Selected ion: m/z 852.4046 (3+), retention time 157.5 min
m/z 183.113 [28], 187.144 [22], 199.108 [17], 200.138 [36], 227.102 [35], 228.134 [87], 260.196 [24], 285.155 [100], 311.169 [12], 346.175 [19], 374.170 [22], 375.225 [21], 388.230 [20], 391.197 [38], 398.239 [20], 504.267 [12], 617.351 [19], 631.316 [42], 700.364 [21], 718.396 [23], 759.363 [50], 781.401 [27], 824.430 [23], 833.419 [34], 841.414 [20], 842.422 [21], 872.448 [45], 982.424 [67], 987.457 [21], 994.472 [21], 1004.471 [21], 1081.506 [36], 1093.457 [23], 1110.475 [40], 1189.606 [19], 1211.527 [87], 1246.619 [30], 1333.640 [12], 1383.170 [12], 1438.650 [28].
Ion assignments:
- int(IN-CO), 200.138
- int(IN), 228.134
- y2, 260.196
- b3, 285.155
- y3, 375.225
- int(YIN), 391.197
- b4, 398.239
- y4, 504.267
- y5, 617.351
- y6, 718.396
- y7, 833.419
- b8, 841.414
- b8 13C, 842.422
- y8, 982.424
- b9-NH3, 987.457
- b9, 1004.471
- y9-NH3, 1093.457
- y9, 1110.475
- y10, 1211.527
- y12, 1438.650
Proposed sequence: NGLLSNNQYINLTQC(+45.99)DTLEDLK (firm, 99%)
Mods: methylthio (MMTS) blocking on C15
Calculated monoisotopic mass: 2554.2043 Da
Precursor error: -4.8 ppm
Matched intensity: 59%
Bond coverage: 14 of 21
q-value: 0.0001
Source protein: V-type proton ATPase subunit d (VMA6, P32366)
Protein positions: 22-43
Taxon: Saccharomyces cerevisiae
Precursor neutral mass: 2554.192 Da
Order not shown by the fragments: N1-L3, S5-Q8, N11-L12, L21-K22

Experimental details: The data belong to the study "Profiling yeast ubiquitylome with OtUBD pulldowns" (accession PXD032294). organism=Saccharomyces cerevisiae. Recorded for this sample: material: whole cell lysate, affinity pulldown eluate; medium: YPD; time: mid-exponential phase. Protease: trypsin. Instrument of acquisition: Q Exactive.